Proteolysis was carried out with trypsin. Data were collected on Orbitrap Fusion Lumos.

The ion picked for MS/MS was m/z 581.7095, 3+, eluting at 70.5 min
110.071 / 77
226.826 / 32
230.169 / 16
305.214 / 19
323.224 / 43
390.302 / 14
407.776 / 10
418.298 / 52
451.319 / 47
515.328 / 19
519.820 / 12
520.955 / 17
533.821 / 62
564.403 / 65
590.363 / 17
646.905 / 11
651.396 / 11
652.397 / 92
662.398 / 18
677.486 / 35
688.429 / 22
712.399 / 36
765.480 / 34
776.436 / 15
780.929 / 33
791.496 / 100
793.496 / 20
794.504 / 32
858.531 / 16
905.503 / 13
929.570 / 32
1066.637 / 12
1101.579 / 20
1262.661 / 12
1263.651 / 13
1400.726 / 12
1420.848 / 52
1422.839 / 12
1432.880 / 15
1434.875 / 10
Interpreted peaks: 110.071 -> immonium H | 564.403 -> y2 | 533.821 -> b8²⁺ | 418.298 -> b1 | 451.319 -> y1 | 677.486 -> y3 | 929.570 -> b7 | 688.429 -> b4 | 305.214 -> tag ion | 590.363 -> b9²⁺ | 858.531 -> b6 | 390.302 -> a1 | 1066.637 -> b8 | 646.905 -> b10²⁺ | 407.776 -> y4²⁺
Suggested sequence: [+304.2071]-IAAQLGAHIIK[+304.2071]
Probability: 0.99
Lower-ranked matches: n/a
Modifications: a TMTpro tag on the N-terminus and a TMTpro tag on K11 | Calculated monoisotopic mass: 1742.1064 Da | Backbone bonds with an ion: 7 of 10 | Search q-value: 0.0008 | Protein match: fructose-bisphosphate aldolase (fba, Q6MKP8) | Residues: 194-204 | Protein's organism: Bdellovibrio bacteriovorus | Precursor neutral mass: 1742.107 Da | Termini: one end was not made by the enzyme | Residues the ladder does not order: A2-Q4, L5-G6